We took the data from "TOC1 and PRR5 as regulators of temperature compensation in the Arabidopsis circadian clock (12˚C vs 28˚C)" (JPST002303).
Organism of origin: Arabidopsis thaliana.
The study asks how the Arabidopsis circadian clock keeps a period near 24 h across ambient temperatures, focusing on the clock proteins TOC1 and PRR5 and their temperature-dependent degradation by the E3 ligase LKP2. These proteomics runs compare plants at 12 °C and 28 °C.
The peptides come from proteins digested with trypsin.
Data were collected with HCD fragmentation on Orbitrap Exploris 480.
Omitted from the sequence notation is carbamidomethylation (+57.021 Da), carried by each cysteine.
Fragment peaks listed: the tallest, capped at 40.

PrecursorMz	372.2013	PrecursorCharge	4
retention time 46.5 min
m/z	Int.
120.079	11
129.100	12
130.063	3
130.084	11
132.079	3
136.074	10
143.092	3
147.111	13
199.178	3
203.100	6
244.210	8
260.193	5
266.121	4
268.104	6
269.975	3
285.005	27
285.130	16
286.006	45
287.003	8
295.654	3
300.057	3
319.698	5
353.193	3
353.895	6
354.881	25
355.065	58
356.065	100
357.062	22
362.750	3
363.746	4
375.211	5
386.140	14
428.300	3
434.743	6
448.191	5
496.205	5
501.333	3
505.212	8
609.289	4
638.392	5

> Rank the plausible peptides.
FHYGLTEHQLLK (99%)

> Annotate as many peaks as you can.
147.111 is y1 +K | 260.193 is y2 +L | 501.333 is y4 +QL | 638.392 is y5 +H | 319.698 is y5++ | 434.743 is y7++ +TE | 285.130 is b2 +FH | 448.191 is b3 +Y | 505.212 is b4 +G | 129.100 is y1-H2O | 130.084 is y1-NH3 | 375.211 is y6-H2O++ | 496.205 is internal TEHQ | 120.079 is immonium F | 136.074 is immonium Y

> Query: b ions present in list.
b2, b3 and b4.